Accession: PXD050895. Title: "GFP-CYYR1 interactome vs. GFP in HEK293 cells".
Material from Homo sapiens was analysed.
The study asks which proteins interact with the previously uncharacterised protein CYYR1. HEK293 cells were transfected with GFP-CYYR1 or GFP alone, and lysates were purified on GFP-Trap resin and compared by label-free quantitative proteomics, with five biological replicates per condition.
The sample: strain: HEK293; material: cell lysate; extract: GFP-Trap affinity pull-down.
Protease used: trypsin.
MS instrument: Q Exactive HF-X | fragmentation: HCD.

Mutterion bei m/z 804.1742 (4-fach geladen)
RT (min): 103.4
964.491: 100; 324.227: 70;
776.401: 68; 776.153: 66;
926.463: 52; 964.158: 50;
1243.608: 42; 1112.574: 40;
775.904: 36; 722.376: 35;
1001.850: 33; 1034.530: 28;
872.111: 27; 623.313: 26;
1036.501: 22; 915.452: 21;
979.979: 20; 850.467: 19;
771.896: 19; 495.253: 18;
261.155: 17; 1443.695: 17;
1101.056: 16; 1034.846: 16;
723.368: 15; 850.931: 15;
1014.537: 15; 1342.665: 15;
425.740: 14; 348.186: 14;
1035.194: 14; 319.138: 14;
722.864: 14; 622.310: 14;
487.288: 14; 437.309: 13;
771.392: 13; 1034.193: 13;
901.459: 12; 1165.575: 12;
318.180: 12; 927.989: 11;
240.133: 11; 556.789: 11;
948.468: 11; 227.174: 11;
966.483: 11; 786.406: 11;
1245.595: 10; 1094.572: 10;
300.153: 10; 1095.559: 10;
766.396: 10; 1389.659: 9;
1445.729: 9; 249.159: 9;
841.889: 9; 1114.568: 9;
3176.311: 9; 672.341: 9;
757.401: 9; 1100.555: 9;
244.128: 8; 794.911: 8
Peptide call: IPILYGEVEKLEESAVTVMFDKVQFSNK [99%]
Mods: none
Elemental formula: C147H233N33O45S
Theoretical neutral mass: 3212.6679 Da
Share of listed intensity explained: 82%
Bonds covered: 21 of 27
Protein's organism: Homo sapiens
Neutral mass: 3212.668 Da
Residues the ladder does not order: G6-E9, S14-A15, F20-D21, N27-K28
What each peak is:
mz,ion
261.155,y2 +NK
348.186,y3 +S
495.253,y4 +F
623.313,y5 +Q
722.376,y6 +V
850.467,y7 +K
425.740,y7++
1112.574,y9 +FD
556.789,y9++
1243.608,y10 +M
622.310,y10++
1342.665,y11 +V
1443.695,y12 +T
771.896,y13++ +V
850.931,y15++ +SA
915.452,y16++ +E
979.979,y17++ +E
1036.501,y18++ +L
1100.555,y19++ +K
872.111,y23+++
926.463,y24+++ +Y
1445.729,y25++ +L
964.158,y25+++
723.368,y25++++
1001.850,y26+++ +I
1034.193,y27+++ +P
775.904,y27++++
324.227,b3 +IPI
437.309,b4 +L
1014.537,b9
757.401,b13++
244.128,y2-NH3
948.468,y8-NH3
1094.572,y9-H2O
1095.559,y9-NH3
927.989,b17-NH3++
227.174,IL internal
487.288,PILY internal
776.153,y27++++ isotope
776.401,y27++++ 2nd isotope
964.491,y25+++ isotope
1034.530,y27+++ isotope
1101.056,y19++ isotope